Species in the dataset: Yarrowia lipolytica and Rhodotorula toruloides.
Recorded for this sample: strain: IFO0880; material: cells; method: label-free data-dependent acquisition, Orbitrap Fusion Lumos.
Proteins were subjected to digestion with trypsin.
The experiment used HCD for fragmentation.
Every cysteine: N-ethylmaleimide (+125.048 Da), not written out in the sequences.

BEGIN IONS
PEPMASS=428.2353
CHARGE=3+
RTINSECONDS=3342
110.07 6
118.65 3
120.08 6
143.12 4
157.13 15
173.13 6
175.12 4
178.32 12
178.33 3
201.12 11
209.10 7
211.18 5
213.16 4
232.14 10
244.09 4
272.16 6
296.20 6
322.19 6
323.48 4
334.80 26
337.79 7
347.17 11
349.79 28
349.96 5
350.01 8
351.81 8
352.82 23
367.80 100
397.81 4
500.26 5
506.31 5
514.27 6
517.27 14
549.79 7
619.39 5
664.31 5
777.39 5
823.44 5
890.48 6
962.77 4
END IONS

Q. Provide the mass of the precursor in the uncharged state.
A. 1281.684 Da = 3 × (m/z − 1.00728).

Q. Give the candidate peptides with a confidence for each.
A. ALAHLLM(ox)GIDGR (prob. 99%)

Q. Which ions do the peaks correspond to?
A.
a2	157.13
y5	517.27
y3	347.17
y2	232.14
y10++	549.79
y8	890.48
internal-LAH	322.19
imm(H)	110.07
y9++	514.27
b5	506.31
b6	619.39
b8	823.44
y7	777.39
y6	664.31
y1	175.12